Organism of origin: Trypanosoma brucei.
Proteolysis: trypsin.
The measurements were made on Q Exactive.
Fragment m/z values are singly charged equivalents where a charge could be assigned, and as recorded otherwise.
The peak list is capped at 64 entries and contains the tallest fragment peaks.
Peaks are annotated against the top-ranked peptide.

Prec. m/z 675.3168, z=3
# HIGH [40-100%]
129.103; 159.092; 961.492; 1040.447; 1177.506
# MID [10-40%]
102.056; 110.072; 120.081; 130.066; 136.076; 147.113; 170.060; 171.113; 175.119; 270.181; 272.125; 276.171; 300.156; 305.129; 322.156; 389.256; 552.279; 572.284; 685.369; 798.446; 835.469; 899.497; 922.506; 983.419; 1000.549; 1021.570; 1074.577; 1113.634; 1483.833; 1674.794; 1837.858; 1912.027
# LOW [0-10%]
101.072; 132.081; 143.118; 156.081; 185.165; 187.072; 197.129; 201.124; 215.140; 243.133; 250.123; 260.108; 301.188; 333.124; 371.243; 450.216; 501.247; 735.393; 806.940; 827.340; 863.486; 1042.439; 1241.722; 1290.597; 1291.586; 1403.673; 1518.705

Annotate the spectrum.
y10 at 1177.506, y9 at 1040.447, imm W at 159.092, y15 at 1674.794, a2 at 322.156, imm Y at 136.076, imm H at 110.072, y1 at 175.119, y16 at 1837.858, imm F at 120.081, y4 at 552.279, imm E at 102.056, y8 at 983.419, GVD internal at 272.125, y13 at 1518.705, y12 at 1403.673, y6 at 827.340, y11 at 1290.597

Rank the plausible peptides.
- WYGVDILHGGVC[+57.0215]DTFER 99%

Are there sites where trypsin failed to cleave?
None present.

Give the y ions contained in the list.
y1, y4, y6, y8, y9, y10, y11, y12, y13, y15 and y16.